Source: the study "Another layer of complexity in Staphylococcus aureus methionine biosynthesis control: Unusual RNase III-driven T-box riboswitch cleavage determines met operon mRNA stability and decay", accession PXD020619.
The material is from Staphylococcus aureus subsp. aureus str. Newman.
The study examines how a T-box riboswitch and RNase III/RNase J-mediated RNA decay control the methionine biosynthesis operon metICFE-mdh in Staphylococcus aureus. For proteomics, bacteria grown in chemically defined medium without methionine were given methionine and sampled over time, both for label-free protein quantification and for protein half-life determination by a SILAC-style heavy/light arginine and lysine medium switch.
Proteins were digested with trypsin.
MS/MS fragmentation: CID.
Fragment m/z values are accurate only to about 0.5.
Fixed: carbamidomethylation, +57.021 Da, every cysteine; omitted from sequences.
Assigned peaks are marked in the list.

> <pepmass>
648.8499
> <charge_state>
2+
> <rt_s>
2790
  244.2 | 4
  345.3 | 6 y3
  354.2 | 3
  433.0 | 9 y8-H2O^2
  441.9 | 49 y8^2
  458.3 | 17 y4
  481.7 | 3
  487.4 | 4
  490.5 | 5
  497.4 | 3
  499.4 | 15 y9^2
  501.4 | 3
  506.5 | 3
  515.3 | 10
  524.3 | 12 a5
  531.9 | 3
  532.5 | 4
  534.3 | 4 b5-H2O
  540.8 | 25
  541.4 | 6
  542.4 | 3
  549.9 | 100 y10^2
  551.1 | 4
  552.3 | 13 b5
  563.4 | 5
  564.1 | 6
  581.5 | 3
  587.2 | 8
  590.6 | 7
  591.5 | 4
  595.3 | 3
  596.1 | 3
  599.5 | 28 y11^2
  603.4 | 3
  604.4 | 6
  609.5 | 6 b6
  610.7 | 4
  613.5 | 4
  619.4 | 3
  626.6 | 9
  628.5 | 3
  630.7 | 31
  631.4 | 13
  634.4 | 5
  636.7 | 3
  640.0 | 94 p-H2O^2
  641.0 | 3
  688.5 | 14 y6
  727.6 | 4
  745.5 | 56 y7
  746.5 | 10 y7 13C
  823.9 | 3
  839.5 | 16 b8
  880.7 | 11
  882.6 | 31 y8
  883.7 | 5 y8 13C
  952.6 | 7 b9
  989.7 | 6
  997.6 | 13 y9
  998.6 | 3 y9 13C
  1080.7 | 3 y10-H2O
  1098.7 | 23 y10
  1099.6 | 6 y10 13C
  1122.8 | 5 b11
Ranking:
- VVTDHGTEIGIR, almost certain, 99%
Theoretical neutral mass: 1295.6834 Da | Error: +1.5 ppm | Matched intensity: 70% | Cleavages seen: 9 of 11 | Organism: Staphylococcus aureus | Precursor neutral mass: 1295.685 Da | Order not shown by the fragments: T7-E8, G10-I11